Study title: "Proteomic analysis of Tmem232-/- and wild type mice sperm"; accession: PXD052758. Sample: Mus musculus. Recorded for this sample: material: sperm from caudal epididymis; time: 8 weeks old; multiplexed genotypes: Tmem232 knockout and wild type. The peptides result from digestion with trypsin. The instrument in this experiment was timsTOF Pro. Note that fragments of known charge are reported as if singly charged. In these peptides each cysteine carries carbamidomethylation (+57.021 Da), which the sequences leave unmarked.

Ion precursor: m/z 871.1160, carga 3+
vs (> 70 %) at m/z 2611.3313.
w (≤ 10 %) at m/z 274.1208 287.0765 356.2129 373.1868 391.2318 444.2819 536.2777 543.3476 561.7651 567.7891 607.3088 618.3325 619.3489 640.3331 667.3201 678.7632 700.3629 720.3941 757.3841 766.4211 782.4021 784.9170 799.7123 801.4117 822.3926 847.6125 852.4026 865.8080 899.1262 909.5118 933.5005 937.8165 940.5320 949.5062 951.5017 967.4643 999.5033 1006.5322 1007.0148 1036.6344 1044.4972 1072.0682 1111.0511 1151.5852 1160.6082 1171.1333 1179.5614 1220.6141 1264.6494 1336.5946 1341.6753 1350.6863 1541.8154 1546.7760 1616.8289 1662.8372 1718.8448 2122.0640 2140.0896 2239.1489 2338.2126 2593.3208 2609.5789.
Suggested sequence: CIVVEEGKEILVGDVGATITDPFK, carrying a sodium ion in place of a proton (+21.982 Da) at an undetermined site
Estimated probability: 40%
Could also be: none
Explained peaks: 274.1208 b2, 373.1868 b3, 391.2318 y3, 607.3088 y5, 720.3941 y6, 782.4021 b14++, 949.5062 y9, 1044.4972 b9, 1111.0511 b21++, 1160.6082 y22-H2O++, 1341.6753 y13, 1662.8372 b15, 2122.0640 y20-H2O, 2140.0896 y20, 2239.1489 y21, 2338.2126 y22, 2611.3313 p